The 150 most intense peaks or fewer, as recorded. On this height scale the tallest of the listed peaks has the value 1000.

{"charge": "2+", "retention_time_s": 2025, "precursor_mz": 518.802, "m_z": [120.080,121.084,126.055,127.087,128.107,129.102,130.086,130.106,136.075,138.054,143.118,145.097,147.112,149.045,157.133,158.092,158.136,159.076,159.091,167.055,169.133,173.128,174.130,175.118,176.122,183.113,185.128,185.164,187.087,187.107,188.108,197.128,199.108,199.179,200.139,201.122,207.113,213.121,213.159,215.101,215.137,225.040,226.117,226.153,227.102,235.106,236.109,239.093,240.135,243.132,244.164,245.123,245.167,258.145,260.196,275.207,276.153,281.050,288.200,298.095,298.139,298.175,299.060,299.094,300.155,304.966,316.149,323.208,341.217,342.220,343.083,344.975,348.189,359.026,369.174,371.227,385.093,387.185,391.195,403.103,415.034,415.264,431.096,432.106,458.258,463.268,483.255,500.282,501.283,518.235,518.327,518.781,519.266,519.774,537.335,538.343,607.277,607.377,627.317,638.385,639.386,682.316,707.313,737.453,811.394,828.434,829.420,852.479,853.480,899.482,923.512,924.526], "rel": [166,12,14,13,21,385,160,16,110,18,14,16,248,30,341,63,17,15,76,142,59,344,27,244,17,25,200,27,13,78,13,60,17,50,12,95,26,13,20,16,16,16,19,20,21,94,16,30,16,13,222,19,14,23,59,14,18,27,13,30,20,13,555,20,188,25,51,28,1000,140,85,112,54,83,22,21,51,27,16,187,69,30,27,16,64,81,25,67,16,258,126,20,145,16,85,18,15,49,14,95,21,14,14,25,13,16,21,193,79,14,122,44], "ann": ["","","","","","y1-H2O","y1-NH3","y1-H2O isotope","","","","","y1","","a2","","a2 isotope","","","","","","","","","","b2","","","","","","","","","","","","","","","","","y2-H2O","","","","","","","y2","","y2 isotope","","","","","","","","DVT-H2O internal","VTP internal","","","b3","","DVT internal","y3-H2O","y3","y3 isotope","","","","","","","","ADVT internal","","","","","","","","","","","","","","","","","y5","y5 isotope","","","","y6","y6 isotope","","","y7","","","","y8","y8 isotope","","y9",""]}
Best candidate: LADVTPVPPK [99%]
Matched intensity: 44% | Bonds covered: 8 of 9 | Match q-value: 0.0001 | From protein: Histone-lysine N-methyltransferase 2B (Kmt2b, O08550) | Protein positions: 165-174 | Order not shown by the fragments: P6-V7

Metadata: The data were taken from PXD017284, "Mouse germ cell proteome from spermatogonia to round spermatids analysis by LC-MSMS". Organism of origin: Mus musculus. Conditions of this sample: material: male germ cells; fraction: fraction 2. Proteolysis: trypsin. Mass spectrometer Q Exactive HF, fragmentation HCD.